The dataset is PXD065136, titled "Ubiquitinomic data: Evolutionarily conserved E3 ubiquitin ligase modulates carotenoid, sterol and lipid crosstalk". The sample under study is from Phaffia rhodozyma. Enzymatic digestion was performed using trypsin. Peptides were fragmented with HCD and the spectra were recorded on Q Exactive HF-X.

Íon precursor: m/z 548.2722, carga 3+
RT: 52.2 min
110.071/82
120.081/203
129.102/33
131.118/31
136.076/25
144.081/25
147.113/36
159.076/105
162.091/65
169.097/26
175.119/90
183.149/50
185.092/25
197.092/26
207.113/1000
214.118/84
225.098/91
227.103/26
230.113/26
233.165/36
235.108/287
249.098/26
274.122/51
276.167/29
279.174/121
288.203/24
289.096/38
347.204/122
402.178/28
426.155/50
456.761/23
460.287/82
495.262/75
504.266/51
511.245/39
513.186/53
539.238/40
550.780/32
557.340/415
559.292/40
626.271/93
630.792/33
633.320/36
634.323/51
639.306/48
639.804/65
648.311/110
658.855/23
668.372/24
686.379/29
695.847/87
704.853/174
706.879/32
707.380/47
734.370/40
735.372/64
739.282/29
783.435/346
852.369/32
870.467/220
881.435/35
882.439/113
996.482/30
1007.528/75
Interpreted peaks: 175.119 = y(1) +R, 276.167 = y(2) +T, 347.204 = y(3) +A, 460.287 = y(4) +I, 557.340 = y(5) +P, 279.174 = y(5)²⁺, 686.379 = y(6) +E, 783.435 = y(7) +P, 870.467 = y(8) +S, 1007.528 = y(9) +H, 504.266 = y(9)²⁺, 648.311 = y(11)²⁺ +C[Carbamidomethyl]Q, 704.853 = y(12)²⁺ +L, 235.108 = b(2) +SF, 668.372 = y(6)-H2O, 495.262 = y(9)-H2O²⁺, 559.292 = y(10)-H2O²⁺, 639.306 = y(11)-H2O²⁺, 695.847 = y(12)-H2O²⁺, 639.804 = b(11)-H2O²⁺, 207.113 = a(2), 185.092 = int. SP, 225.098 = int. HS, 227.103 = int. PE, 274.122 = int. LC[Carbamidomethyl], 289.096 = int. C[Carbamidomethyl]Q, 402.178 = int. LC[Carbamidomethyl]Q, 426.155 = int. C[Carbamidomethyl]QH, 513.186 = int. C[Carbamidomethyl]QHS, 539.238 = int. LC[Carbamidomethyl]QH, 110.071 = immonium H, 120.081 = immonium F
Likeliest peptide: SFLC[Carbamidomethyl]QHSPEPIATR
Reliability: almost certain, 99%
Other possibilities: none close
Chemical formula: C71H111N21O22S
Calculated monoisotopic mass: 1641.7933 Da
Error: +0.9 ppm
Intensity explained: 75%
Cleavages seen: 11 of 13
Protein match: cystathionine gamma-synthase (A0A0F7SSX0)
Stretches of unproven order: S1-F2, C4-Q5